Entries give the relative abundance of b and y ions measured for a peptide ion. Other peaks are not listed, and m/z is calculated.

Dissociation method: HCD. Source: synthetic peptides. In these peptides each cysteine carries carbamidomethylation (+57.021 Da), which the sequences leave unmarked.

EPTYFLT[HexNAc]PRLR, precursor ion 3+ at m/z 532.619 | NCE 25
175.119	20	y1
227.103	10	b2
271.182	30	y4^2+
423.246	100	y5^2+
479.788	360	y6^2+
541.357	20	y4
553.322	999	y7^2+
634.854	330	y8^2+
685.377	569	y9^2+
733.904	10	y10^2+

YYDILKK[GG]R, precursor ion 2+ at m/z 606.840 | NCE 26
175.119	110	y1
327.134	220	b2
329.722	20	y4^2+
386.264	170	y5^2+
417.257	220	y2
442.161	699	b3
443.777	689	y6^2+
525.309	589	y7^2+
545.352	509	y3
555.245	170	b4
658.436	709	y4
668.329	80	b5
771.520	360	y5
886.547	999	y6
1038.562	70	b7
1049.610	100	y7

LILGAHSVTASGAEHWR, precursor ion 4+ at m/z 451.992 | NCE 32
175.119	230	y1
227.175	579	b2
249.632	400	y3^2+
305.147	160	y8^3+
314.154	100	y4^2+
349.672	230	y5^2+
361.198	579	y2
378.183	400	y6^2+
421.699	649	y7^2+
446.550	539	y12^3+
457.217	180	y8^2+
470.229	150	y13^3+
489.236	599	y14^3+
498.257	859	y3
507.741	260	y9^2+
526.931	999	y15^3+
557.275	110	y10^2+
564.625	40	y16^3+
600.791	330	y11^2+
627.300	669	y4
669.321	280	y12^2+
698.337	340	y5
704.839	30	y13^2+
733.350	260	y14^2+
755.358	799	y6
789.892	110	y15^2+
842.390	939	y7
913.427	370	y8
1014.475	410	y9
1113.544	100	y10
1200.576	140	y11

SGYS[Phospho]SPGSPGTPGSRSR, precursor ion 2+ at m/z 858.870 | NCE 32
175.119	30	y1
262.151	20	y2
308.124	20	b3
457.744	100	y9^2+
501.260	20	y10^2+
578.297	999	y12^2+
659.358	110	y6
760.406	20	y7
786.844	30	y15^2+
914.480	160	y9
1001.512	30	y10

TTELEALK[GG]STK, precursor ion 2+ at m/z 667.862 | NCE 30
147.113	150	y1
203.103	290	b2
248.160	80	y2
332.145	390	b3
335.193	260	y3
445.229	80	b4
502.293	40	y8^2+
566.814	70	y9^2+
574.272	80	b5
577.330	390	y4
617.338	100	y10^2+
645.309	90	b6
690.414	340	y5
761.452	679	y6
890.494	999	y7
1003.578	639	y8
1132.621	559	y9
1233.668	40	y10

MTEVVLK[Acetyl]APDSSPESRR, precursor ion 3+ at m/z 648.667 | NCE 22
233.095	170	b2
362.138	150	b3
409.709	20	y7^2+
461.206	170	b4
515.749	80	y9^2+
551.268	240	y10^2+
560.275	110	b5
636.321	460	y11^2+
673.359	50	b6
692.863	759	y12^2+
742.397	999	y13^2+
791.931	500	y14^2+
843.464	40	b7
856.452	949	y15^2+
906.976	430	y16^2+

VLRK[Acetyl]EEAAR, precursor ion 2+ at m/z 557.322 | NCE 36
175.119	999	y1
213.160	150	b2
246.156	110	y2
317.193	440	y3
369.261	200	b3
373.196	30	y6^2+
399.229	150	b6^2+
434.748	50	b7^2+
446.236	350	y4
451.246	150	y7^2+
507.788	90	y8^2+
575.278	300	y5
668.409	280	b5
745.384	739	y6
797.452	639	b6
868.489	420	b7
939.526	519	b8

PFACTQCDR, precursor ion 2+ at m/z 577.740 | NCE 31
175.119	80	y1
245.128	310	b2
316.166	140	b3
420.160	40	y6^2+
450.177	40	y3
455.679	10	y7^2+
476.196	30	b4
529.213	40	y8^2+
578.235	270	y4
679.283	180	y5
839.313	350	y6
910.351	999	y7
1057.419	450	y8

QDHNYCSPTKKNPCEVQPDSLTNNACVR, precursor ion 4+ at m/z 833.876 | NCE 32
175.119	80	y1
244.093	20	b2
274.187	30	y2
381.152	40	b3
417.698	20	y7^2+
434.218	90	y3
453.164	10	b7^2+
474.240	10	y8^2+
495.195	30	b4
505.255	130	y4
524.240	10	b13^3+
552.214	10	b9^2+
619.298	180	y5
620.598	30	b15^3+
623.796	230	y11^2+
653.621	100	b16^3+
658.258	50	b5
680.309	20	b11^2+
696.307	70	b17^3+
701.330	10	y18^3+
733.341	350	y6
737.331	30	b12^2+
767.000	20	b19^3+
785.857	10	b13^2+
796.011	10	b20^3+
818.289	20	b6
833.706	40	b21^3+
834.389	999	y7
867.388	30	b22^3+
905.321	40	b7
930.394	60	b15^2+
947.473	110	y8
979.928	80	b16^2+
1020.440	10	b26^3+
1030.471	20	y26^3+
1034.505	220	y9
1043.957	100	b17^2+
1051.491	20	y18^2+
1103.421	20	b9
1149.532	90	y10
1149.997	20	b19^2+
1193.513	10	b20^2+
1231.516	20	b10
1246.584	649	y11
1357.600	30	b23^2+
1359.611	20	b11
1374.643	30	y12

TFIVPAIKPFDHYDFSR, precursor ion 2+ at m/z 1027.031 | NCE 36
175.119	50	y1
249.123	999	b2
362.207	250	b3
409.219	200	y3
461.276	10	b4
524.246	40	y4
592.262	40	y9^2+
656.309	20	y10^2+
687.310	30	y5
796.896	20	y13^2+
824.369	440	y6
939.396	30	y7
1086.464	20	y8
1183.517	290	y9
1311.612	60	y10
1424.696	20	y11
1495.733	20	y12
1592.786	190	y13

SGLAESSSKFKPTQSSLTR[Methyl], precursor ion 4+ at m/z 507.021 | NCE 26
145.061	70	b2
258.145	60	b3
403.266	10	y3
452.248	40	y8^2+
490.298	20	y4
494.275	10	y13^3+
523.286	90	y14^3+
566.300	190	y15^3+
577.330	40	y5
589.979	999	y16^3+
627.674	410	y17^3+
646.681	330	y18^3+
653.878	10	y11^2+
697.394	20	y12^2+
705.389	10	y6
740.910	30	y13^2+
784.426	90	y14^2+
848.947	40	y15^2+
884.465	20	y16^2+
903.489	20	y8